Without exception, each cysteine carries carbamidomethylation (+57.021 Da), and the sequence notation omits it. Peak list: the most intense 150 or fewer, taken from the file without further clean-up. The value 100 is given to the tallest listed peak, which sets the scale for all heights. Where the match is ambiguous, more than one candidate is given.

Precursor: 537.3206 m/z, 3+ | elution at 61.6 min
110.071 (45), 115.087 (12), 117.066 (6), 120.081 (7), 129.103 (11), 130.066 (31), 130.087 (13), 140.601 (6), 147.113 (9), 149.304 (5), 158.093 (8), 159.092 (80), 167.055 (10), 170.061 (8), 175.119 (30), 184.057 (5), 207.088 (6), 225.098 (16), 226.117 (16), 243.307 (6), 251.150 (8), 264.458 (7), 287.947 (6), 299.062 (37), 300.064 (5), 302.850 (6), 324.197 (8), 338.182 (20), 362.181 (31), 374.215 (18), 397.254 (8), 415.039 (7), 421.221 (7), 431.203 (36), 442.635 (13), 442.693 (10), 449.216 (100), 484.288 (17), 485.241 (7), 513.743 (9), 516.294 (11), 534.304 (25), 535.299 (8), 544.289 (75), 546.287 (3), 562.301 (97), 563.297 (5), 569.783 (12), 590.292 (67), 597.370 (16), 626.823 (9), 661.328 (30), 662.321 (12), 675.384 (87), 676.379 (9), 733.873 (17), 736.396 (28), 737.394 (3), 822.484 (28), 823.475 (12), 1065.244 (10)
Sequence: (-17.03)-QLHSLILPQLSHLK (99%)
Modifications: cyclisation to pyroglutamate on the N-terminus | Formula: C75H124N20O19 | Error: +3.0 ppm | Protein match: Uncharacterized protein (HMPREF9195_00560, A0AA87NNN3) | Location: 268-281 | Neutral mass: 1608.940 Da | Order not shown by the fragments: Q1-H3, P8-Q9, H12-L13
Peak assignments: immonium H at 110.071, y1-H2O at 129.103, y1-NH3 at 130.087, y1 at 147.113, internal-HS-H2O at 207.088, internal-HS at 225.098, internal-PQ at 226.117, internal-LH at 251.150, internal-LHS at 338.182, b3 at 362.181, y3 at 397.254, a4 at 421.221, b4-H2O at 431.203, b4 at 449.216, y4 at 484.288, a5 at 534.304, b5-H2O at 544.289, b5 at 562.301, internal-PQLSH at 563.297, y5 at 597.370, b6 at 675.384, internal-PQLSHL at 676.379, y7 at 822.484

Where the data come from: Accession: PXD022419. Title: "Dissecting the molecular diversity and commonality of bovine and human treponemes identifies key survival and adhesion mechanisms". The enzyme used for digestion was trypsin. The peptides were measured on Q Exactive.